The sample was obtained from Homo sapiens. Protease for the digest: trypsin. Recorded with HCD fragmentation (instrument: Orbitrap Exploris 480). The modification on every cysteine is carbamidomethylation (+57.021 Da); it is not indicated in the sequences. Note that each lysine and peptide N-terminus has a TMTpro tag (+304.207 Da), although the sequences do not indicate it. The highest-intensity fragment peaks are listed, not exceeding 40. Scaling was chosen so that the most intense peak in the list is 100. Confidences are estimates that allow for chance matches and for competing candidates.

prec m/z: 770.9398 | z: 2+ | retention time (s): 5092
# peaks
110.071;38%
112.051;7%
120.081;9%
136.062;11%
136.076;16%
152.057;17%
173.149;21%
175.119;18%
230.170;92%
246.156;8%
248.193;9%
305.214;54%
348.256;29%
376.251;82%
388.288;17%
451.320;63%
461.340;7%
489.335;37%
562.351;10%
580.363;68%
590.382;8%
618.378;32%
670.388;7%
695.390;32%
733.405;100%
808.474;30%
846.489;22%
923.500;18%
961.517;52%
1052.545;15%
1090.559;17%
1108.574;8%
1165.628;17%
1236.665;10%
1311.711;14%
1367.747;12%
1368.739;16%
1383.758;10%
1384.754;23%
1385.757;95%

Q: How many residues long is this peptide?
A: Residue count: 8.

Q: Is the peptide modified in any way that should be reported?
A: No, there is none to report.

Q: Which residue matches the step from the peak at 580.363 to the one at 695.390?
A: For a gap of 115.027, the match is aspartate (D), with residue mass 115.027.

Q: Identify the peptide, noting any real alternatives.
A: ALEDIDEK
Probability: 99%

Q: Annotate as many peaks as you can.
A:
733.405 → b4
376.251 → b1
580.363 → y2
451.320 → y1
305.214 → tag ion
961.517 → b6
489.335 → b2
618.378 → b3
695.390 → y3
808.474 → y4
348.256 → a1
846.489 → b5
923.500 → y5
1165.628 → y7
1090.559 → b7
1052.545 → y6
562.351 → y2-H2O
590.382 → a3
461.340 → a2

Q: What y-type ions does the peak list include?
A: y1, y2, y3, y4, y5, y6 and y7.

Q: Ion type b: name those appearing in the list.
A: b1, b2, b3, b4, b5, b6 and b7.

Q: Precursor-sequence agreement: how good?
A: Error in ppm: +0.6 (calculated m/z 770.9393).

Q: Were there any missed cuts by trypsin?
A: There are none.